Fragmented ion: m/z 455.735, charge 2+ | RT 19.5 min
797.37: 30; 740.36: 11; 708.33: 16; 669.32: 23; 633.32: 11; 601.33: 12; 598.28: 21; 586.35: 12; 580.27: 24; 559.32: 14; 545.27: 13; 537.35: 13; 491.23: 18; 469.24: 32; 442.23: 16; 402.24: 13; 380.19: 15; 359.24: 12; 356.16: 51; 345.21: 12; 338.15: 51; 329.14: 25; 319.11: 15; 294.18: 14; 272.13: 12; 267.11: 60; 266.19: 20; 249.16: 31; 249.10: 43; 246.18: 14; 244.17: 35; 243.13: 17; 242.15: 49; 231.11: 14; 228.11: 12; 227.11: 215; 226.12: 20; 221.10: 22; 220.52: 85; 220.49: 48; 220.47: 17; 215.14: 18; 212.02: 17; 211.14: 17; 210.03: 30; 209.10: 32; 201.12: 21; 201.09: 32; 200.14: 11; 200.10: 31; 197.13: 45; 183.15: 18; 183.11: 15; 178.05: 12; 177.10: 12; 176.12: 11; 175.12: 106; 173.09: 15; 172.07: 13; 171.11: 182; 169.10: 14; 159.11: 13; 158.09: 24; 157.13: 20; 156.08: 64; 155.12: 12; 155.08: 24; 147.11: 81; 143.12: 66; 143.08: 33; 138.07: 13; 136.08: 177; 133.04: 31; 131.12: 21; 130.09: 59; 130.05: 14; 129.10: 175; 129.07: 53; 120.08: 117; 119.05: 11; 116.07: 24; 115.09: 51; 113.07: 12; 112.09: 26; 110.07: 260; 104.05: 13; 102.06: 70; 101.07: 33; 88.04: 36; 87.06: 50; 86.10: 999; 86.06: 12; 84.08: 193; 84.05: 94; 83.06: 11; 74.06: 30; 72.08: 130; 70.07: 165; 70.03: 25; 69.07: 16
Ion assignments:
* 227.11 = y(2)
* 356.16 = y(3)
* 469.24 = y(4)
* 598.28 = y(5)
* 669.32 = y(6)
* 740.36 = y(7)
* 797.37 = y(8)
* 171.11 = b(2)
* 242.15 = b(3)
* 442.23 = b(5)
* 209.10 = y(2)-H2O
* 338.15 = y(3)-H2O
* 226.12 = y(4)-H2O++
* 580.27 = y(5)-H2O
* 143.12 = a(2)
* 101.07 = int(GA-CO)
* 115.09 = int(AA-CO)
* 129.07 = int(GA)
* 143.08 = int(AA)
* 173.09 = int(AE-CO)
* 200.10 = int(GAA)
* 201.09 = int(AE)
* 215.14 = int(EI-CO)
* 243.13 = int(EI)
* 249.10 = int(EH-H2O)
* 267.11 = int(EH)
* 272.13 = int(AAE)
* 329.14 = int(GAAE)
* 380.19 = int(IEH)
* 84.05 = Imm-E-H2O
* 86.10 = Imm-L/I
* 102.06 = Imm-E
* 110.07 = Imm-H
Possible identities: {"LGAAEIEHA": "confident"}
PTMs: none | Molecular formula: C39H63N11O14 | Theoretical neutral mass: 909.4556 Da | Backbone bonds with an ion: 7 of 8 | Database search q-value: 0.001 | Source protein: acetate--CoA ligase (PF3D7_0627800, C6KTB4) | Protein positions: 821-829 | Species: Plasmodium falciparum | Specificity: one end was not made by the enzyme

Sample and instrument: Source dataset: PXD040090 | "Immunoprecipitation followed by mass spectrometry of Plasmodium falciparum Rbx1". The sample was taken from Plasmodium falciparum 3D7. Interaction partners of the Plasmodium falciparum RING-box protein Rbx1 were identified by Myc-Trap immunoprecipitation from parasites episomally expressing myc-tagged PfRbx1. Wild type D10 parasites processed the same way served as the control, with three experiments each. Parasite lysates (NP-40) immunoprecipitated with Myc-Trap beads; eluates stacked on SDS-PAGE, in-gel trypsin digestion; LC-MS/MS on Q Exactive HF with HCD fragmentation. Conditions of this sample: genotype: episomal PfRbx1-myc expression; treatment: Myc-Trap immunoprecipitation; extract: anti-Myc immunoprecipitate eluate. The peptides come from proteins digested with trypsin. Mass spectrometer Q Exactive HF, fragmentation HCD.